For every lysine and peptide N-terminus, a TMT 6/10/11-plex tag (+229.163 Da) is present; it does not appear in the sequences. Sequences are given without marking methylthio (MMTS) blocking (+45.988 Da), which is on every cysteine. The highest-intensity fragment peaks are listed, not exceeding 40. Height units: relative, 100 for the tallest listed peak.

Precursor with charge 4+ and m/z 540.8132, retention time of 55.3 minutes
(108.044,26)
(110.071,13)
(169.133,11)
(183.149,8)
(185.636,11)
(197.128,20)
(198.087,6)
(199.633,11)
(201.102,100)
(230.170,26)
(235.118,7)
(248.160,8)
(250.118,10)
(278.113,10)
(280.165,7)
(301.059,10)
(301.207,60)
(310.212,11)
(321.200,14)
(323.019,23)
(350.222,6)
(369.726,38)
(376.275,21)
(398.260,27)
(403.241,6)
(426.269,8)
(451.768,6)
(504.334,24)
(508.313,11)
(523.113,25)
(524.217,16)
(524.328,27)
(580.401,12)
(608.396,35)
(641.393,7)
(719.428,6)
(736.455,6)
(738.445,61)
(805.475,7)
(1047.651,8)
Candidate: APPIQS[Phospho]PLPVIPHQK 99%
Calculated mass: 2159.2274 Da
Error: -1.7 ppm
Matched intensity: 60%
Backbone bonds with an ion: 10 of 14
From protein: LIM domain-binding protein 3 (Ldb3, Q9JKS4)
Residues the ladder does not order: P3-I4, S6-L8, P9-V10
Peak labels:
y4 738.445
b1 301.207
y4 2+ 369.726
b4 608.396
b2 398.260
y7 2+ 524.328
cleaved tag 230.170
y2 504.334
y1 376.275
internal PV 197.128
y3 2+ 321.200
Imm-H 110.071
a4 580.401
internal PV-CO 169.133
internal LPV 310.212
y7 1047.651
y5 2+ 426.269
y3 641.393
internal PH 235.118
b6-H3PO4 805.475
b5-NH3 719.428
b5 736.455

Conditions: The sample was sourced from Mus musculus. Experimental condition: strain: C57BL/6J; material: quadriceps muscle; extract: TiO2 phosphopeptide enrichment (acetyl-lysine flow-through); sex: female; mixed groups: young, aged, aged + Corylin, pooled reference. Peptides were generated by digestion with trypsin. Spectra were acquired on Orbitrap Fusion Lumos.